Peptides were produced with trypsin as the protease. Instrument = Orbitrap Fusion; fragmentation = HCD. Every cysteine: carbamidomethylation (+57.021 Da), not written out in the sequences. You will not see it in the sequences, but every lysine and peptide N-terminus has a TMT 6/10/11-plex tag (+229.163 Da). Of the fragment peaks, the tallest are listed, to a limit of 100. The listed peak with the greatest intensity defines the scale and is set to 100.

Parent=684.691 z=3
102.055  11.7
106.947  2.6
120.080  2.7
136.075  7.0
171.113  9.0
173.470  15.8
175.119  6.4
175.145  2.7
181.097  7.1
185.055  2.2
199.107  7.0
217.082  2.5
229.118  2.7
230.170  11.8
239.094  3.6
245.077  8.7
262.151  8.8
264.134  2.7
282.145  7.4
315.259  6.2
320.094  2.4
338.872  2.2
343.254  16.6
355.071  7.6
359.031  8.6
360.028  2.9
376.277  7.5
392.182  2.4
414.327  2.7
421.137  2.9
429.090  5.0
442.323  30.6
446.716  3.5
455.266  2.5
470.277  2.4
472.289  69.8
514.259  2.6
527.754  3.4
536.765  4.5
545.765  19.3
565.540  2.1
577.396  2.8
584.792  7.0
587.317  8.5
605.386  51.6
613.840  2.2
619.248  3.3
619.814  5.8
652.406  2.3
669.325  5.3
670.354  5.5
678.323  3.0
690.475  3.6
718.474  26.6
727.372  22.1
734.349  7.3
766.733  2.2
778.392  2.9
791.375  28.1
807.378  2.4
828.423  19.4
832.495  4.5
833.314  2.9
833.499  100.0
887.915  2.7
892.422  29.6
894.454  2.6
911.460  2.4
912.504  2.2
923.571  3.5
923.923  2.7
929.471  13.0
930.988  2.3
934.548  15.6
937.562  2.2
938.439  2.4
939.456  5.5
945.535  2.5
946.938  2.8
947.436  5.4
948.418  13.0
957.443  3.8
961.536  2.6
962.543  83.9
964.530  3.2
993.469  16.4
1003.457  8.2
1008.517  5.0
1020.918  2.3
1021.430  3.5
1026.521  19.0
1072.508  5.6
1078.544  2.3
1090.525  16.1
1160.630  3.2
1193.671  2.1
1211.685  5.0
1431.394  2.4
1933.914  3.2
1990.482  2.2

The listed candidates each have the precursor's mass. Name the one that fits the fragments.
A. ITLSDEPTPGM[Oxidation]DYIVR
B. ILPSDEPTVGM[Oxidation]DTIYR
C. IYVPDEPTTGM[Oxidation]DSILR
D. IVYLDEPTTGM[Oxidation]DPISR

Choice D, IVYLDEPTTGM[Oxidation]DPISR. Number of matched b and y ions: 2 for A, 3 for B, 3 for C and 18 for D.

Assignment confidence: very strong, 99%
Fragment matches: 833.499 (b5), 962.543 (b6), 472.289 (y4), 605.386 (b3), 442.323 (b2), 892.422 (y8), 791.375 (y7), 718.474 (b4), 727.372 (y7-CH4SO), 828.423 (y8-CH4SO), 545.765 (y10^2), 1026.521 (y10-CH4SO), 343.254 (b1), 993.469 (y9), 1090.525 (y10), 934.548 (a6), 929.471 (y9-CH4SO), 230.170 (tag ion), 102.055 (imm(E)), 171.113 (internal PT-CO), 262.151 (y2), 245.077 (internal DE), 587.317 (y5), 734.349 (y6), 181.097 (internal PT-H2O), 136.075 (imm(Y)), 199.107 (internal PT), 175.119 (y1), 315.259 (a1), 1072.508 (y10-H2O), 670.354 (y6-CH4SO), 536.765 (y10-H2O^2), 690.475 (a4), 446.716 (y8^2), 1160.630 (b8), 421.137 (internal TGM[Oxidation]D), 577.396 (a3), 229.118 (internal LD), 414.327 (a2), 455.266 (y4-NH3), 217.082 (internal DE-CO), 392.182 (internal YLD), 320.094 (internal GM[Oxidation]D)